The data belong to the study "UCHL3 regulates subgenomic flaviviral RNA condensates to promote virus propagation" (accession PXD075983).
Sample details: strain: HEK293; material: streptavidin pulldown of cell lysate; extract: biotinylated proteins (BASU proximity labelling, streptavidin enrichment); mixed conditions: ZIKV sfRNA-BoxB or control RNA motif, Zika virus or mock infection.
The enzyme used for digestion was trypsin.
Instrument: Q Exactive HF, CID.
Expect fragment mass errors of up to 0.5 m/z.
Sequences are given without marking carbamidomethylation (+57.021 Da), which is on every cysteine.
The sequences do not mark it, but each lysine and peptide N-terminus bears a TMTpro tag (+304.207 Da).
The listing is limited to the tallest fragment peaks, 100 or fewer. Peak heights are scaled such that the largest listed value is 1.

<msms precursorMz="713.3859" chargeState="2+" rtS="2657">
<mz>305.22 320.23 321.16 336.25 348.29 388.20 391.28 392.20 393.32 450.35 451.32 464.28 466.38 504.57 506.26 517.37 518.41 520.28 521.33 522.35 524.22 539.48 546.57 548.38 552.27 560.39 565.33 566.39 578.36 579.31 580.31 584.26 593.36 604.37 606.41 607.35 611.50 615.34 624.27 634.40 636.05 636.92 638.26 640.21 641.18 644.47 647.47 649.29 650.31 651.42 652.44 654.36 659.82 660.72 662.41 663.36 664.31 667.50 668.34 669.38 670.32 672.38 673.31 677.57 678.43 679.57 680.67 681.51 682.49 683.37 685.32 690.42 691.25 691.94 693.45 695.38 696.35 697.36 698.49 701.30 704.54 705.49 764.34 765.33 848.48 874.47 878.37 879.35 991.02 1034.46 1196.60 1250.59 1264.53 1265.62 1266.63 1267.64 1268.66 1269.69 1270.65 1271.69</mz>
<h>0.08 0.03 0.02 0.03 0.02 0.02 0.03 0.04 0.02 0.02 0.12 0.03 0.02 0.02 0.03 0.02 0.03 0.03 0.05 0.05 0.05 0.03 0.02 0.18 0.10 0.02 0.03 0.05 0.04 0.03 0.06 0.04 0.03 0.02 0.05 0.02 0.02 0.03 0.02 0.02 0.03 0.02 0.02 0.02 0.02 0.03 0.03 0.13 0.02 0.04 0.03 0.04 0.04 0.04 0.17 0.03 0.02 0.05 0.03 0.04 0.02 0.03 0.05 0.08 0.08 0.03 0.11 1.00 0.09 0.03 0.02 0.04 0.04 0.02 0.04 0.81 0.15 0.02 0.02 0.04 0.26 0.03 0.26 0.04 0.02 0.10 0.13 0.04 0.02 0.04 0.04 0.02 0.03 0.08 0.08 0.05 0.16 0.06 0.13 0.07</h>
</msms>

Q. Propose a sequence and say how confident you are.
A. SCPDNPK (prob. 0.95)

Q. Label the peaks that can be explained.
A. 392.20 = b1; 451.32 = y1; 524.22 = a2; 548.38 = y2; 552.27 = b2; 649.29 = b3; 650.31 = b3 isotope; 662.41 = y3; 663.36 = y3 isotope; 704.54 = parent-H2O 2+; 764.34 = b4; 765.33 = b4 isotope; 874.47 = y5; 878.37 = b5; 879.35 = b5 isotope; 1034.46 = y6

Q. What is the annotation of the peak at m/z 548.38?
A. The ion at m/z 548.38 is y2, corresponding to the last 2 residues (PK), charge 1+.

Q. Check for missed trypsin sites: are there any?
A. Count: 0.

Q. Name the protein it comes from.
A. Zinc finger CCHC domain-containing protein 9 (ZCCHC9, Q8N567), residues 198 to 204.